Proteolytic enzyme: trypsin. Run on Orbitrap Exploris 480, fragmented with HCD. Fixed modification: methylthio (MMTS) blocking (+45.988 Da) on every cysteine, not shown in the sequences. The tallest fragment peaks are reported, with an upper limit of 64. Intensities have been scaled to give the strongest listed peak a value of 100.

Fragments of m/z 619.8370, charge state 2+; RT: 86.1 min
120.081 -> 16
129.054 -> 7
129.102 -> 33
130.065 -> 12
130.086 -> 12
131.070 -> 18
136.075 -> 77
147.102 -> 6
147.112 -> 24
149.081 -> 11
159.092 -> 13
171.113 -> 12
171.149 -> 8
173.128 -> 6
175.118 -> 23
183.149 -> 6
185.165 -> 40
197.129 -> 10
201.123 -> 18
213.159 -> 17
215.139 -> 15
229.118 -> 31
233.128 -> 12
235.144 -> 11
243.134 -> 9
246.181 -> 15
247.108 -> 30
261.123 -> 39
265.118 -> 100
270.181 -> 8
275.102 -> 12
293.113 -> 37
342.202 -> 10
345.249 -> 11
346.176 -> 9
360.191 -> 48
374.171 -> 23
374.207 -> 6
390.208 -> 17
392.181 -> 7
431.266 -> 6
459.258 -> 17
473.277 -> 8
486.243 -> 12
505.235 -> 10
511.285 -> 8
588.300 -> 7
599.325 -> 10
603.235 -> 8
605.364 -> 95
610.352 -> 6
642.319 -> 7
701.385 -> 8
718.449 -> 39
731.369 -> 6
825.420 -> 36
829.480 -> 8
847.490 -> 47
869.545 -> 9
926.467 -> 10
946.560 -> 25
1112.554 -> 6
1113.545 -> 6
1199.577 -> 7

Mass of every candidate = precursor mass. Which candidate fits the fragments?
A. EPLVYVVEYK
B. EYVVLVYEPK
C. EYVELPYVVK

C, i.e. EYVELPYVVK. b and y ions with a match: 2 for A, 5 for B and 9 for C.

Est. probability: 0.99
Identified fragments:
y1-H2O+	129.102
y1-NH3+	130.086
imm. Y	136.075
y1+	147.112
internal VE-CO	201.123
internal EL-CO	215.139
internal VE	229.118
internal PY-CO	233.128
internal EL	243.134
y2+	246.181
internal PY	261.123
a2+	265.118
b2-H2O+	275.102
b2+	293.113
internal VEL	342.202
y3+	345.249
internal PYV	360.191
b3-H2O+	374.171
internal LPY	374.207
b3+	392.181
internal PYVV	459.258
internal LPYV	473.277
y5+	605.364
y6+	718.449
y7-H2O+	829.480
y7+	847.490
y8+	946.560